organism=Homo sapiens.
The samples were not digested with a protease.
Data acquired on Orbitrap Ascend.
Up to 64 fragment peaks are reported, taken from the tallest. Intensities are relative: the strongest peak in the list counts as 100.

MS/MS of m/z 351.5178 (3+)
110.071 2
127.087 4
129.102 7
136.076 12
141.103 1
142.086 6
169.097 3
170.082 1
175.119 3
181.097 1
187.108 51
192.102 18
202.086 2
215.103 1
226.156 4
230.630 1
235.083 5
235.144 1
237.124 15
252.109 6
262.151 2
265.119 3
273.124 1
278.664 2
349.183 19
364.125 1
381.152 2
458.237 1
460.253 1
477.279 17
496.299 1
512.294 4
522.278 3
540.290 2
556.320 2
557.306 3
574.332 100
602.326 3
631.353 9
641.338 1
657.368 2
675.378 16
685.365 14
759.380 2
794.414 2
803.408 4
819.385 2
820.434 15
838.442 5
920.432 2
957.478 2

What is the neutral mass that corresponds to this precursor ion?
From (m/z − 1.00728) × 3 we get 1051.532 Da.

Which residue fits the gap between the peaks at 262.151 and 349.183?
A residue mass of 87.032, that of serine (S), matches the observed gap of 87.032.

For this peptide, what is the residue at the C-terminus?
That is arginine (R).

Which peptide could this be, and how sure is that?
DVYTPKSSR
Conf.: 99%

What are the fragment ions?
y1 = 175.12, y2 = 262.15, y3 = 349.18, y4 = 477.28, y5 = 574.33, y6 = 675.38, y7 = 838.44, b2 = 215.10, y4-17 = 460.25, y4-17^2 = 230.63, y5-18 = 556.32, y5-17 = 557.31, y5-18^2 = 278.66, y6-18 = 657.37, y7-18 = 820.43, a2 = 187.11, int. PK = 226.16, int. YT-28 = 237.12, int. YT = 265.12, imm Y = 136.08

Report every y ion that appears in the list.
y1, y2, y3, y4, y5, y6 and y7.

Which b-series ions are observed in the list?
b2.

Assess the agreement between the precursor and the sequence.
Calculated m/z 351.5172 implies an error of +1.7 ppm.